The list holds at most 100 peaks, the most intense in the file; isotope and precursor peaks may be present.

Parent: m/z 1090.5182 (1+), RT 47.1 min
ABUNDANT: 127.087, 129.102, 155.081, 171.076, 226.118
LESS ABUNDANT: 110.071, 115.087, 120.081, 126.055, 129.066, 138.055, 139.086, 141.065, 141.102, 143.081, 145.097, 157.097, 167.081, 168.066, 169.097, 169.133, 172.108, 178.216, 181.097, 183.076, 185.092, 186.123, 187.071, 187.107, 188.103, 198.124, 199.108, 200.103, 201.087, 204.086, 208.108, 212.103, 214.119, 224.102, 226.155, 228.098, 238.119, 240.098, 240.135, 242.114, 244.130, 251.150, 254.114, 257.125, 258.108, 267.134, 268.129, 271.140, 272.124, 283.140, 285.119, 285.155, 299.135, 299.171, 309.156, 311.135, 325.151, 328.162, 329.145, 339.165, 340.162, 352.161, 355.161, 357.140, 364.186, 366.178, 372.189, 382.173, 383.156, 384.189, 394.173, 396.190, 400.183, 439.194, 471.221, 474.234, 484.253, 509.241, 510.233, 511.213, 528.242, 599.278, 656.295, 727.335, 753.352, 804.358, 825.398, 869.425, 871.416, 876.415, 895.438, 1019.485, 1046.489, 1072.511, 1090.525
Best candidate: AQAEAQQPTF
Estimated confidence: 0.90
Competing matches: none found
Mods: none
Chemical formula: C47H71N13O17
Error: +1.7 ppm
Matched intensity: 16%
Cleavages seen: 8 of 9
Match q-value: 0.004
Protein: Plectin (PLEC, Q15149)
Protein's organism: Homo sapiens
Precursor neutral mass: 1089.511 Da
Residues the ladder does not order: T9-F10
Fragment assignments:
| m/z | ion |
|---|---|
| 267.134 | y2 |
| 364.186 | y3 |
| 1019.485 | y9 |
| 200.103 | b2 |
| 271.140 | b3 |
| 400.183 | b4 |
| 471.221 | b5 |
| 599.278 | b6 |
| 727.335 | b7 |
| 474.234 | y4-H2O |
| 172.108 | a2 |
| 372.189 | a4 |
| 1072.511 | p-H2O |
| 120.081 | immonium F |

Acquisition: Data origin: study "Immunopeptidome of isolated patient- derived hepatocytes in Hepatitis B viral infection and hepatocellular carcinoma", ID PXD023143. Organism: Homo sapiens. There was no protease digestion in this experiment. Tandem mass spectra were obtained on Orbitrap Fusion Lumos by means of HCD fragmentation.